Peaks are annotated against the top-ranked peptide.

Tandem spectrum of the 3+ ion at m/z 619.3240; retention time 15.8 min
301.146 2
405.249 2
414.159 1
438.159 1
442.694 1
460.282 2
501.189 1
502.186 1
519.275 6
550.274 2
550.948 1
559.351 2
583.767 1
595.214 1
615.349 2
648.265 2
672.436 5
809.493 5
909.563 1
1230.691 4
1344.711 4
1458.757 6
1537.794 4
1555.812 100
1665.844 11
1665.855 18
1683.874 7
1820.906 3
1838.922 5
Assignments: 460.28 = y4; 559.35 = y5 +V; 672.44 = y6 +L; 809.49 = y7 +H; 405.25 = y7^2; 615.35 = y11^2; 1344.71 = y12 +D; 1458.76 = y13 +N; 1555.81 = y14 +P; 519.28 = y14^3; 1683.87 = y15 +Q; 301.15 = b3 +TAQ; 1537.79 = y14-H2O; 1665.86 = y15-H2O; 583.77 = b11-H2O^2; 414.16 = int. PNDS; 501.19 = int. PNDSS
Top candidate: TAQPNDSSFVHLVTALR
Certainty: 0.99
Competing matches: none
PTMs: none; Chemical formula: C81H130N24O26; Theoretical neutral mass: 1854.9588 Da; Precursor error: -4.7 ppm; Share of listed intensity explained: 84%; Cleavages seen: 9 of 16; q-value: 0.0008; Precursor neutral mass: 1854.950 Da; Specificity: one end was not made by the enzyme; Stretches of unproven order: T1-A2, S7-V10, T14-R17

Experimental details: The proteins had been digested by trypsin. MS/MS on timsTOF Pro, fragmentation by CID.